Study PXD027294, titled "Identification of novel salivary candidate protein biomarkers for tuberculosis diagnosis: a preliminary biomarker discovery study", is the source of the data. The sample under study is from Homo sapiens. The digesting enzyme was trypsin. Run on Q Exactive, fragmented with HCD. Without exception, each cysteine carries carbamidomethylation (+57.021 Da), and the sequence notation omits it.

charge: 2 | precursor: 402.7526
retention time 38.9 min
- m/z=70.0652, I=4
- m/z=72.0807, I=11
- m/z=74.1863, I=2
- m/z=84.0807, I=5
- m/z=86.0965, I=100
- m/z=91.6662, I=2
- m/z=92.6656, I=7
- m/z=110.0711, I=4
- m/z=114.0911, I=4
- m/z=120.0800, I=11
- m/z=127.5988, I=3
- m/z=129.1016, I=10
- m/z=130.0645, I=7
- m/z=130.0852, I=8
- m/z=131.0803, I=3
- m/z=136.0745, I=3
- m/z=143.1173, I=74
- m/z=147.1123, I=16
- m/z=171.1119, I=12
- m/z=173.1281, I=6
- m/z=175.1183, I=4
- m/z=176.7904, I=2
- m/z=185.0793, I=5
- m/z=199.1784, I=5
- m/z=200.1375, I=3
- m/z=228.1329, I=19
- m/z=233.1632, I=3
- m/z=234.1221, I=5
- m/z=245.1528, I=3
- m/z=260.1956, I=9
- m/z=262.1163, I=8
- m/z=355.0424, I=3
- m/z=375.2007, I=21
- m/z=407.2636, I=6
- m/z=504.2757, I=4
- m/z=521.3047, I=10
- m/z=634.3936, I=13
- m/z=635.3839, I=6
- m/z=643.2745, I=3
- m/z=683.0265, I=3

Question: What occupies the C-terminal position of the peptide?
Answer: Lysine, K.

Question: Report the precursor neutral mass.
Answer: 803.491 Da. Working: subtract the proton mass 1.00728 from the m/z, then multiply by 2.

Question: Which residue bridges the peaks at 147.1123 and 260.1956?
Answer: Gap of 113.0833 observed, consistent with residue mass 113.0841 for leucine or isoleucine (L/I).

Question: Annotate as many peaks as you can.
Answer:
84.0807	imm. K-NH3
86.0965	imm. L/I
120.0800	imm. F
129.1016	y1-H2O
130.0852	y1-NH3
143.1173	a2
147.1123	y1
171.1119	b2
200.1375	internal IN-CO
228.1329	internal IN
234.1221	internal NF-CO
260.1956	y2
262.1163	internal NF
375.2007	internal INF
407.2636	y3
504.2757	y4-NH3
521.3047	y4
634.3936	y5

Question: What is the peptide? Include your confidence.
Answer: GLINFIK (prob. 0.99)

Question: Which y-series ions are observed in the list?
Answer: y1, y2, y3, y4 and y5.

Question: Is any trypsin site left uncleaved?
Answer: The peptide contains none.

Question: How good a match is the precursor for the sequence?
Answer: Referenced to the computed m/z of 402.7525, the error is +0.2 ppm.